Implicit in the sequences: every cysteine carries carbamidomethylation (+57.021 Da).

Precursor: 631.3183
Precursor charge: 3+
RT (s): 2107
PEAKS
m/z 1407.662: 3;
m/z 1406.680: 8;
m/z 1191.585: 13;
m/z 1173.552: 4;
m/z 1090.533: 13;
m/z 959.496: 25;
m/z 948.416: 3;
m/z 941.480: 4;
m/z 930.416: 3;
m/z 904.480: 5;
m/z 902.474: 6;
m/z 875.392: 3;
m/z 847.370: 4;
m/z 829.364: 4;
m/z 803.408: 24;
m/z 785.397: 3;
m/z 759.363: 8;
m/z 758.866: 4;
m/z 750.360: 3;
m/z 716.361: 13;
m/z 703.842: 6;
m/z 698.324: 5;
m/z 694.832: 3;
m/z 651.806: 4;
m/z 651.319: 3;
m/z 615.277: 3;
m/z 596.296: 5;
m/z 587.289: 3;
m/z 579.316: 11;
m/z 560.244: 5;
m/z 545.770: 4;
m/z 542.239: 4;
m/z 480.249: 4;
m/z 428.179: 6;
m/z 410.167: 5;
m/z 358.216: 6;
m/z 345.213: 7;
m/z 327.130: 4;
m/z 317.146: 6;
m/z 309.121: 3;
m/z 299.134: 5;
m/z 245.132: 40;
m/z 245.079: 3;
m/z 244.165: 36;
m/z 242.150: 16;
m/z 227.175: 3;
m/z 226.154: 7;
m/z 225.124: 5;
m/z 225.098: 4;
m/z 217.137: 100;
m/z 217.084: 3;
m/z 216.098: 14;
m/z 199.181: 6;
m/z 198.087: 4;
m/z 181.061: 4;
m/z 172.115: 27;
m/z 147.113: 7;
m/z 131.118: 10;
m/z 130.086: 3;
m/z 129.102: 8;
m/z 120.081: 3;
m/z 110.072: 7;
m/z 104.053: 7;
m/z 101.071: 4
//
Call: MLLQSQTMGVSHSFTPK
Certainty: 99%
Modified residues: none
Formula: C82H134N22O25S2
Theoretical neutral mass: 1890.9332 Da
Observed mass: 1890.933 Da
Order not fixed by the main ion series: M1-L2, S5-Q6, S11-H12, S13-F14
Labelled peaks: a2 = 217.137 | b2 = 245.132 | y2 = 244.165 | y9 = 959.496 | y7 = 803.408 | internal LQ = 242.150 | internal QS = 216.098 | y10 = 1090.533 | y11 = 1191.585 | y5 = 579.316 | y13 = 1406.680 | y1-H2O = 129.102 | y14-NH3²⁺ = 759.363 | y1 = 147.113 | y2-H2O = 226.154 | y3 = 345.213 | H immonium = 110.072 | M immonium = 104.053 | internal SQT = 317.146 | internal LL-CO = 199.181 | b3 = 358.216 | y13²⁺ = 703.842 | y8 = 902.474 | y11²⁺ = 596.296 | internal SQT-H2O = 299.134 | y14-H2O²⁺ = 758.866 | y10²⁺ = 545.770 | Q immonium = 101.071 | y9²⁺ = 480.249 | y9-H2O = 941.480 | internal SH = 225.098 | internal QS-H2O = 198.087 | y12-NH3²⁺ = 651.806 | y11-H2O²⁺ = 587.289 | F immonium = 120.081 | internal LL = 227.175 | y13-H2O²⁺ = 694.832 | y1-NH3 = 130.086 | y12-H2O²⁺ = 651.319

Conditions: Method used for fragmentation: HCD. These are synthetic peptides, not a digest.